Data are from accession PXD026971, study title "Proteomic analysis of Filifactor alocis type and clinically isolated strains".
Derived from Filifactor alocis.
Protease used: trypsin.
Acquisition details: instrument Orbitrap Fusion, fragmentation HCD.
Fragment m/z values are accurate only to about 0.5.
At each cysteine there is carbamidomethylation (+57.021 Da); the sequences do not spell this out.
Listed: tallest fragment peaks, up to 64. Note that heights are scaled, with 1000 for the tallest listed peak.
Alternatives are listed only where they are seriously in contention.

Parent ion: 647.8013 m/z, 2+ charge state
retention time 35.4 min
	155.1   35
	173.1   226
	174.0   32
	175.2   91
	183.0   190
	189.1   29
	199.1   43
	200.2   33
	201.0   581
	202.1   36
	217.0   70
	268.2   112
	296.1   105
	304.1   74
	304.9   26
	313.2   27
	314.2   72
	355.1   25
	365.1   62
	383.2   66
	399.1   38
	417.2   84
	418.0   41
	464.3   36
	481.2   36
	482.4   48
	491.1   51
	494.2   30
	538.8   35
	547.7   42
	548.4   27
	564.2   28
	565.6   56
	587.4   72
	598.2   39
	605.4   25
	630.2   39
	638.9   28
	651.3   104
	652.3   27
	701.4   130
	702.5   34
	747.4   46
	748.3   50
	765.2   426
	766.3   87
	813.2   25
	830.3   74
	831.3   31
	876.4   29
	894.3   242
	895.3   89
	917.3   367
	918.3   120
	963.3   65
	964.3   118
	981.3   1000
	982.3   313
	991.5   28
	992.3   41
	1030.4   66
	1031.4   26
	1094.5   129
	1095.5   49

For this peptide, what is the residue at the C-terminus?
Arginine, written R.

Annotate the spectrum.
[(175.2, "y1"), (304.1, "y2"), (417.2, "y3"), (564.2, "y4"), (651.3, "y5"), (765.2, "y6"), (894.3, "y7"), (981.3, "y8"), (491.1, "y8^2+"), (1094.5, "y9"), (547.7, "y9^2+"), (201.0, "b2"), (314.2, "b3"), (991.5, "b9"), (399.1, "y3-18"), (747.4, "y6-18"), (748.3, "y6-17"), (876.4, "y7-18"), (964.3, "y8-17"), (183.0, "b2-18"), (296.1, "b3-18"), (173.1, "a2"), (652.3, "y5 M+1"), (766.3, "y6 M+1"), (895.3, "y7 M+1"), (982.3, "y8 M+1"), (1095.5, "y9 M+1")]

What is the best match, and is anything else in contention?
EAISENSM[Oxidation]IER (prob. 0.99)

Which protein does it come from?
UspA domain-containing protein (HMPREF0389_00492, D6GSD4), residues 98 to 108.

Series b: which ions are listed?
b2, b3 and b9.

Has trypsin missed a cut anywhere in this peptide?
No.